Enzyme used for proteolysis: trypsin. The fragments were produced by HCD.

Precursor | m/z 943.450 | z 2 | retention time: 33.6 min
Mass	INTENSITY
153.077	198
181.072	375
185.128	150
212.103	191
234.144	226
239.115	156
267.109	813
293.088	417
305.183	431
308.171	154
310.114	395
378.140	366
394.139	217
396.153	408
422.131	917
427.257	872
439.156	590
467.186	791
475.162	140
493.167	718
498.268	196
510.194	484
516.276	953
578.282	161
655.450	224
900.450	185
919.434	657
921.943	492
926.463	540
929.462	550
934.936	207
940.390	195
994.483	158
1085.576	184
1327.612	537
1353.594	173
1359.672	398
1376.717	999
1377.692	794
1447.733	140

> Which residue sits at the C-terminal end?
Lysine, written K.

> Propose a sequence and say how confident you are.
(+43.01)-HEEAPGHRPTTNPNASK (secure, 99%)

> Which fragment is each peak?
y2 at 234.144, y3 at 305.183, y5 at 516.276, y9 at 929.462, y10 at 1085.576, y13 at 1376.717, y14 at 1447.733, b1 at 181.072, b2 at 310.114, b3 at 439.156, b4 at 510.194, y5-H2O at 498.268, y13-NH3 at 1359.672, b8-NH3 at 940.390, b12-NH3 at 1353.594, a1 at 153.077, parent-NH3^2 at 934.936

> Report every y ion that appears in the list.
y2, y3, y5, y9, y10, y13 and y14.

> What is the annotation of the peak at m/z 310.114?
At m/z 310.114: b2, corresponding to the first 2 residues (HE), charge 1+.

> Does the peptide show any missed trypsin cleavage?
Zero missed sites.